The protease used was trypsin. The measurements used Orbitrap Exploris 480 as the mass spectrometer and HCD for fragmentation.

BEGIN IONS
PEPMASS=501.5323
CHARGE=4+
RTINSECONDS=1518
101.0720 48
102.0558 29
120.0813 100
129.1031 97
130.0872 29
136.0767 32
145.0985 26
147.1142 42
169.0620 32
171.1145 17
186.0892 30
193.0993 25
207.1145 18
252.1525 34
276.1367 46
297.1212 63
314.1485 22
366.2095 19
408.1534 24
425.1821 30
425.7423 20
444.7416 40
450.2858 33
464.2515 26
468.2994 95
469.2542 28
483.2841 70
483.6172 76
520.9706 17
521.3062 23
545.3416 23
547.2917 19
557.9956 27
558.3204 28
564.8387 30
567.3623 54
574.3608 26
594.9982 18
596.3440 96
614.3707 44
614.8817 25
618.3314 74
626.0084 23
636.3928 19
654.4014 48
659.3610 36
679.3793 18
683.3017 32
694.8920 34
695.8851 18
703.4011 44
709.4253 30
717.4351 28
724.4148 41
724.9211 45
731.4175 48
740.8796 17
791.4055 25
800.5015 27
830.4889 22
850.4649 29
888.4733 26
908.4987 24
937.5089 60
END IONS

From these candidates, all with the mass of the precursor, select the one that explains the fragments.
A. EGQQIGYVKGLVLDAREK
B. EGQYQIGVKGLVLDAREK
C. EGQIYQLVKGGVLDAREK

Candidate A.

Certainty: 0.99
Ions assigned: [(129.10, "y1-H2O"), (483.62, "y13(3+) M+1"), (618.33, "y5"), (483.28, "y13(3+)"), (297.12, "b3-H2O"), (101.07, "immonium Q"), (731.42, "y6"), (724.92, "y13(2+) M+1"), (614.37, "y11(2+)"), (147.11, "y1"), (724.41, "y13(2+)"), (252.15, "y4(2+)"), (169.06, "b2-H2O"), (136.08, "immonium Y"), (564.84, "y10(2+)"), (425.18, "b4-H2O"), (102.06, "a1"), (130.09, "y1-NH3"), (521.31, "y14(3+) M+1"), (314.15, "internal GQQ"), (830.49, "y7"), (366.21, "y6(2+)"), (520.97, "y14(3+)")]
Probable co-eluting peptide: RLPTVSFEDKLAK, charge 3, m/z 501.96; its peaks: b4 468.30, b5 567.36, y5 574.36, b6 654.40, y6 703.40, y8 937.51